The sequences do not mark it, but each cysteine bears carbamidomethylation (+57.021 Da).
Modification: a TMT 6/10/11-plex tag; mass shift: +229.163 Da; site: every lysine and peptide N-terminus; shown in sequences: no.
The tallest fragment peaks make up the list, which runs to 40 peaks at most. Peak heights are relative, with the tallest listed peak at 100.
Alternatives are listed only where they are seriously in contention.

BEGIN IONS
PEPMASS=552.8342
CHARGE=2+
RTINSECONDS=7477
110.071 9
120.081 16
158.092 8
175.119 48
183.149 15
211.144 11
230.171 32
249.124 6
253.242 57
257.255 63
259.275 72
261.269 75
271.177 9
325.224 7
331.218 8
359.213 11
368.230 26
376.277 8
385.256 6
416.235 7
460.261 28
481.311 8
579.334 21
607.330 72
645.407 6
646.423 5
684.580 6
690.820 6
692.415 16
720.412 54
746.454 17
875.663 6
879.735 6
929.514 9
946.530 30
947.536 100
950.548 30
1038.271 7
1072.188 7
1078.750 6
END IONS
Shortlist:
1. ETFLPLR (95%)
Modifications: only the fixed ones
Calculated monoisotopic mass: 1103.6542 Da
Explained intensity: 41%
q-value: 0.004
Precursor neutral mass: 1103.654 Da
Fragment assignments: 607.330 b3; 720.412 b4; 175.119 y1; 230.171 intact tag; 460.261 b2; 368.230 y3-NH3; 579.334 a3; 746.454 y6; 692.415 a4; 120.081 imm. F; 359.213 b1; 271.177 y2-NH3; 331.218 a1; 158.092 y1-NH3; 481.311 y4-NH3; 645.407 y5; 385.256 y3

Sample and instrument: Organism of origin: Mytilus galloprovincialis. Mediterranean mussels were exposed for 7 and 28 days to seawater (control), an acetone solvent control, or 10 µg/L of the flame retardant TDCPP, and their gill proteomes were compared. Gill protein pools from the six treatments were labelled with TMT 6-plex, with one pool per treatment in each of three multiplexed experiments. Each experiment was split into eight high-pH reversed-phase fractions. Recorded for this sample: run type: fraction series; material: gills; mixed conditions: control, solvent control (acetone) and TDCPP 10 µg/L at 7 and 28 days; extract: high pH reversed-phase peptide fraction; fraction: fraction 5. The enzyme used for digestion was trypsin. Acquired on LTQ Orbitrap Elite.